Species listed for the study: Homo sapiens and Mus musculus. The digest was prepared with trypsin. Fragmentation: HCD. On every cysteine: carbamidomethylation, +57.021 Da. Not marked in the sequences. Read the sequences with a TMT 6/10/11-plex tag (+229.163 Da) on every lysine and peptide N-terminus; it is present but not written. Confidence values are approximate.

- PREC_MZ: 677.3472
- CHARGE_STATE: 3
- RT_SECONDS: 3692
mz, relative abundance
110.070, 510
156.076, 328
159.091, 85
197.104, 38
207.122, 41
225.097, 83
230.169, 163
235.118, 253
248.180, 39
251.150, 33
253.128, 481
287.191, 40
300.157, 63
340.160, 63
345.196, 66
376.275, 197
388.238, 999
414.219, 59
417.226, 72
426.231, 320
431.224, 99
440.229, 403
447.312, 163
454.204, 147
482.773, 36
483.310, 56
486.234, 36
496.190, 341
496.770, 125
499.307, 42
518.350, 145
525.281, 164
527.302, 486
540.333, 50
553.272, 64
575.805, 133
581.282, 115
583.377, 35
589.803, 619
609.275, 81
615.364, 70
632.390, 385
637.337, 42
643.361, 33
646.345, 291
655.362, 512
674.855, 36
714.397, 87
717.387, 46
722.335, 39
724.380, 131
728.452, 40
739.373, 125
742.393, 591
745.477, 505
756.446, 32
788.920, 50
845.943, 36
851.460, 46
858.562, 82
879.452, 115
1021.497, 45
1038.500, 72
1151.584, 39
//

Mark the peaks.
110.070 imm. H
156.076 y1
159.091 imm. W
197.104 SH-CO internal
225.097 SH internal
230.169 tag ion
235.118 y2-H2O
251.150 HL internal
253.128 y2
287.191 b1
300.157 LGE internal
340.160 y3
431.224 b7-H2O 2+
440.229 b7 2+
454.204 y4
483.310 b3
486.234 GEIW internal
496.770 b8 2+
525.281 b9 2+
540.333 b4
553.272 y5
589.803 b10 2+
637.337 b11-H2O 2+
646.345 b11 2+
655.362 b5
714.397 a6
724.380 b6-H2O
742.393 b6
788.920 b13 2+
845.943 b14 2+
851.460 a7
879.452 b7
1038.500 y9
1151.584 y10

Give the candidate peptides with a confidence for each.
GPVGDSHLGEIWVNSPH
Estimated confidence: confident

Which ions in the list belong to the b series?
b1, b3, b4, b5, b6, b7, b8, b9, b10, b11, b13 and b14.